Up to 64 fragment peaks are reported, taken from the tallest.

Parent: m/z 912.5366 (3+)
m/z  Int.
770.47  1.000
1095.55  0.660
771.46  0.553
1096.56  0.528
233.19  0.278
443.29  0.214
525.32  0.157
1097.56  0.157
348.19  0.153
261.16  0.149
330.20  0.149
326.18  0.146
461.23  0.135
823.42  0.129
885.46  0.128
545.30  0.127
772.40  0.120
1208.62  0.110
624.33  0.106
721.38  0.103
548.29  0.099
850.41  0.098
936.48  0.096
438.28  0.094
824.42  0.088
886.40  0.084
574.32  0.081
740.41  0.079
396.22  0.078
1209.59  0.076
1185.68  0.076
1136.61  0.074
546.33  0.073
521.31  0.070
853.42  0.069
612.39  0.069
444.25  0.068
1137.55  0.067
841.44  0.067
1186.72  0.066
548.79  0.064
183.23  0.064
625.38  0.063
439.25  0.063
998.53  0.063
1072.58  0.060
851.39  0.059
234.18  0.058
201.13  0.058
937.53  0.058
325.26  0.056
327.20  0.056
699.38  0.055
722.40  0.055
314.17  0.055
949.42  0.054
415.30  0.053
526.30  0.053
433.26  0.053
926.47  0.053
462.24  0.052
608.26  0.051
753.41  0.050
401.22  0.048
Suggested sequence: FISLISSKPVIQTLLPLDPQGLEVK [99%]
Formula: C128H215N29O36; Monoisotopic mass: 2734.5885 Da; Mass error: -0.2 ppm; Matched intensity: 64%; Bonds covered: 12 of 24; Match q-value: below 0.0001; Organism: Trichodesmium erythraeum; Observed mass: 2734.588 Da; Order taken from the database: F1-I2, S6-V10, Q12-L14, P19-Q20, G21-K25
Fragment matches: 770.47 y7; 1095.55 y10; 771.46 y7 13C; 1096.56 y10 13C; 233.19 a2; 443.29 b4-H2O or y8^2; 348.19 b3; 261.16 b2; 330.20 b3-H2O; 461.23 b4; 823.42 y15-H2O^2; 885.46 y8; 545.30 y5; 1208.62 y11; 721.38 y20^3; 548.29 y10^2; 886.40 y8 13C; 574.32 b5; 1209.59 y11 13C; 1185.68 b11; 1186.72 b11 13C; 998.53 y9; 1072.58 b10; 433.26 a4; 462.24 b4 13C

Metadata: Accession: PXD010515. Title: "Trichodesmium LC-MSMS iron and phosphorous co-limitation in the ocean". The sample is from Trichodesmium erythraeum IMS101. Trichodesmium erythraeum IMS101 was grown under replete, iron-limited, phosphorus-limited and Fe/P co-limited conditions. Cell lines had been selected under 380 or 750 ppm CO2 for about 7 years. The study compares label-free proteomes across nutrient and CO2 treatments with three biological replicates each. Recorded for this sample: strain: IMS101. Proteolysis was carried out with trypsin. The measurements were made on Orbitrap Fusion. Low-resolution MS/MS; allow 0.5 m/z on fragment masses.